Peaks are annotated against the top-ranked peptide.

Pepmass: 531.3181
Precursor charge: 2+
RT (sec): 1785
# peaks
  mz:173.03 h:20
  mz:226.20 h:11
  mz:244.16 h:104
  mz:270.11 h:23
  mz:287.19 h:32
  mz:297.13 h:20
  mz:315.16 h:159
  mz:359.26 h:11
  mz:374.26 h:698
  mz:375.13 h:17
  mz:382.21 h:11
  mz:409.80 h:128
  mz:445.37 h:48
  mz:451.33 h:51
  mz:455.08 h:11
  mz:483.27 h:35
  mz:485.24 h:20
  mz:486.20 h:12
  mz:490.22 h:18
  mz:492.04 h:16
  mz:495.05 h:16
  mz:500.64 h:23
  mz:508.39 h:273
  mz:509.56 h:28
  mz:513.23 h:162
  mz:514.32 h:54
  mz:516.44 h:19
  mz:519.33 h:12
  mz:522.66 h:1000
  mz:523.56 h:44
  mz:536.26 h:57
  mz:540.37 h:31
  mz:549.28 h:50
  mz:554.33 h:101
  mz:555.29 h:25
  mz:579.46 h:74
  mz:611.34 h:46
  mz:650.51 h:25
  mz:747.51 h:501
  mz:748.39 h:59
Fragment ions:
y_1 +K[TMTpro] 451.33
y_2 +G 508.39
y_3 +A 579.46
y_4 +A 650.51
y_5 +P 747.51
y_5^2 374.26
y_6^2 +A 409.80
y_7^2 +A 445.37
b_2 +TA 173.03
b_3 +A 244.16
b_4 +A 315.16
b_6 +PA 483.27
b_7 +A 554.33
b_8 +G 611.34
b_7-18 536.26
a_4 287.19
parent-18^2 522.66
y_2 M+1 509.56
b_7 M+1 555.29
y_5 M+1 748.39
Leading candidate: TAAAPAAGK[TMTpro], probability 99%
PTMs: a TMTpro tag on K9; Formula: C40[13C]7H81N11[15N]2O14; Mass error: +1.4 ppm; Share of listed intensity explained: 86%; Bonds covered: 7 of 8; Species: Drosophila melanogaster; Measured neutral mass: 1060.622 Da; Order taken from the database: T1-A2

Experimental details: Origin (species): Drosophila melanogaster. Recorded for this sample: material: larval brain; extract: streptavidin pull-down of biotinylated proteins. Protein cleavage by trypsin. Run on Orbitrap Fusion Lumos, fragmented with CID. MS2 resolution: low (0.5 m/z tolerance).